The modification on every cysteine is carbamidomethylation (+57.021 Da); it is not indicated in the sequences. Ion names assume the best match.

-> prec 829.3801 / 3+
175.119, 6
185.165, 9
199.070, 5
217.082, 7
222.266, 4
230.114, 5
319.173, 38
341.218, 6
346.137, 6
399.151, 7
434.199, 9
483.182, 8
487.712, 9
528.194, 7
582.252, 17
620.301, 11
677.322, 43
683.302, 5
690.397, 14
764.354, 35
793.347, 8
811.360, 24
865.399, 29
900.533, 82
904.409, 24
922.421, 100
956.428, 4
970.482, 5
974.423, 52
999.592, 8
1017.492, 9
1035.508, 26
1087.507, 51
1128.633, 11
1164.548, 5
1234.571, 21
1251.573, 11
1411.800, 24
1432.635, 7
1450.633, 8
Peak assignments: 922.421 -> y_10, 974.423 -> b_8, 1087.507 -> b_9, 677.322 -> y_7, 319.173 -> y_3, 764.354 -> y_8, 865.399 -> y_9, 1035.508 -> y_11, 811.360 -> b_7, 904.409 -> y_10-H2O, 1234.571 -> b_10, 582.252 -> b_5, 1251.573 -> y_13, 620.301 -> y_6, 487.712 -> b_8(2+), 434.199 -> y_4, 1017.492 -> y_11-H2O, 483.182 -> b_4, 793.347 -> b_7-H2O, 1432.635 -> b_12-H2O, 217.082 -> b_2, 175.119 -> y_1, 230.114 -> internal-TQ, 199.070 -> b_2-H2O, 683.302 -> b_6, 1164.548 -> y_12
Call: TDEHVTQYLFSELGTSGSVDGSR with an M+1 precursor
Posterior probability: 0.90
Mods: none | Elemental formula: C105H161N29O41 | Calculated monoisotopic mass: 2484.1405 Da | Measured neutral mass: 2485.118 Da (M+1 peak) | Stretches of unproven order: T1-D2, E3-H4, S18-V19, G21-S22

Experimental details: The sample analysed here came from Verticillium dahliae JR2. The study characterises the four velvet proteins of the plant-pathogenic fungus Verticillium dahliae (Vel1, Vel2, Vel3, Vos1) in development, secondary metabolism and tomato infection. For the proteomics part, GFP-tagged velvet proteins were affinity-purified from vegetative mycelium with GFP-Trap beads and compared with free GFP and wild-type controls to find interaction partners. Proteins were proteolysed with trypsin. The data come from Q Exactive HF. Where isotope peaks gave a fragment's charge, it was converted to its singly charged m/z.